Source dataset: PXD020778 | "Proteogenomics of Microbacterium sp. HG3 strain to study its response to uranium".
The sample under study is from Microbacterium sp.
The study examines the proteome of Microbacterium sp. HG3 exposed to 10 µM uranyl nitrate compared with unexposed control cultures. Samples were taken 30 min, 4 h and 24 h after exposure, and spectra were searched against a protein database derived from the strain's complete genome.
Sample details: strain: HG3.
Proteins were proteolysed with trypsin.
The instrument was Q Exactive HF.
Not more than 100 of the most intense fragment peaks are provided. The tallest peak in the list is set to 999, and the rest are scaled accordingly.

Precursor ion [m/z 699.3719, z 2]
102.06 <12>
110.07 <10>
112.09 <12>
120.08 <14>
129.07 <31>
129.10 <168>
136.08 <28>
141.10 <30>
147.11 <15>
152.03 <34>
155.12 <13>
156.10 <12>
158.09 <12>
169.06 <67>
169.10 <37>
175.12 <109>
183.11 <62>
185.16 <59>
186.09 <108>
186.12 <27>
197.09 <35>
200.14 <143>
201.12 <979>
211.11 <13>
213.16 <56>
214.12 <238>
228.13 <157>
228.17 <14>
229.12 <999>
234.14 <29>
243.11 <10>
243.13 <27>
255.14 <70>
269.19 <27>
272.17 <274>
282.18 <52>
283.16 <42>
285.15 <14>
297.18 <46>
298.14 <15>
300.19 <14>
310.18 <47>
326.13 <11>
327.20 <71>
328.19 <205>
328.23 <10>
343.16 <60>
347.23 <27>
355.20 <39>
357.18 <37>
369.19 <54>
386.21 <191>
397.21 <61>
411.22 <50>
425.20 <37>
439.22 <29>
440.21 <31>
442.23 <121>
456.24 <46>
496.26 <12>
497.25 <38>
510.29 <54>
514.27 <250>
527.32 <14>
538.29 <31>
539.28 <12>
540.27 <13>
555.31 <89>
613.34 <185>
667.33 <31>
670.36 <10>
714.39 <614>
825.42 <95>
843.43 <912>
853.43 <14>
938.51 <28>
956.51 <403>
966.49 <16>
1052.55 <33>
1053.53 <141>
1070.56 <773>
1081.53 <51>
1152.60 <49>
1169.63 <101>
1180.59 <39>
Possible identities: {"DLVNLETVQNPR": 0.99}
PTMs: none; Chemical formula: C59H100N18O21; Precursor mass error: -1.3 ppm; Explained intensity: 84%; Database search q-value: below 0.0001; Measured neutral mass: 1396.729 Da
Peak assignments: y1 +R 175.12, y2 +P 272.17, y3 +N 386.21, y4 +Q 514.27, y5 +V 613.34, y6 +T 714.39, y7 +E 843.43, y8 +L 956.51, y9 +N 1070.56, y10 +V 1169.63, b2 +DL 229.12, b3 +V 328.19, b4 +N 442.23, b5 +L 555.31, y1-NH3 158.09, y2-NH3 255.14, y3-NH3 369.19, y4-H2O 496.26, y4-NH3 497.25, y7-H2O 825.42, y8-H2O 938.51, y9-H2O 1052.55, y9-NH3 1053.53, y10-NH3 1152.60, b2-H2O 211.11, b3-H2O 310.18, b4-NH3 425.20, b5-NH3 538.29, b6-NH3 667.33, a2 201.12, a3 300.19, internal LV-CO 185.16, internal VN-CO 186.12, internal NL-CO 200.14, internal LV 213.16, internal VN 214.12, internal NL 228.13, internal QN 243.11, internal LE 243.13, internal LVN 327.20, internal NLE 357.18, internal VNLE 456.24, immonium E 102.06, immonium R-NH3 112.09